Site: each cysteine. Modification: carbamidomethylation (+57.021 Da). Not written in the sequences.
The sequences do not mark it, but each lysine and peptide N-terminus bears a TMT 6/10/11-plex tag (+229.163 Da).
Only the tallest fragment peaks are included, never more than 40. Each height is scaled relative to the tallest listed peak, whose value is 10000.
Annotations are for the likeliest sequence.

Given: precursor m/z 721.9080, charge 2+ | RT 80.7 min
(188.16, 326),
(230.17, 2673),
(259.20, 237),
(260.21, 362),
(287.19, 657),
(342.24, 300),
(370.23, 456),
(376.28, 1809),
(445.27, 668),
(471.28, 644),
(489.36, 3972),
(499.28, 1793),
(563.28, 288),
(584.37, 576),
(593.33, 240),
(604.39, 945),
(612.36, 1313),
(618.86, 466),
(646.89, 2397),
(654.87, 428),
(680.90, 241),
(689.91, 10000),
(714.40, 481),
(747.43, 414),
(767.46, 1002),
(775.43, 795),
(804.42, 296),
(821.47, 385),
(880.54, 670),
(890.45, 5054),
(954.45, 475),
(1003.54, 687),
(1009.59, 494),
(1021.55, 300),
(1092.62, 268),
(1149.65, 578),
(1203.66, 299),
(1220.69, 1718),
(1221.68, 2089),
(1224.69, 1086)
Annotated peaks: 376.28 [y1+] | 489.36 [y2+] | 604.39 [y3+] | 767.46 [y4+] | 880.54 [y5+] | 1009.59 [y6+] | 287.19 [b1+] | 563.28 [b3+] | 954.45 [b6+] | 1092.62 [y7-CH4SO+] | 370.23 [b2-CH4SO+] | 499.28 [b3-CH4SO+] | 612.36 [b4-CH4SO+] | 775.43 [b5-CH4SO+] | 890.45 [b6-CH4SO+] | 1003.54 [b7-CH4SO+] | 259.20 [a1+] | 689.91 [precursor-CH4SO++] | 230.17 [cleaved tag]
Assignment: GM(ox)ELYDIK
Probability: 99%
Close rivals: none found
Monoisotopic mass: 1441.7892 Da
Source protein: phosphoribosylaminoimidazolesuccinocarboxamide synthase (Dhaf_0799, B8FWX6)
Residues: 177-184
Protein's organism: Desulfitobacterium hafniense

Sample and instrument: Biological source: Desulfitobacterium hafniense DCB-2. Conditions of this sample: strain: DCB-2; material: cells; extract: OFF-Gel peptide fraction; fraction: 02. Peptides were produced with trypsin as the protease. Instrument: Orbitrap Fusion Lumos, HCD.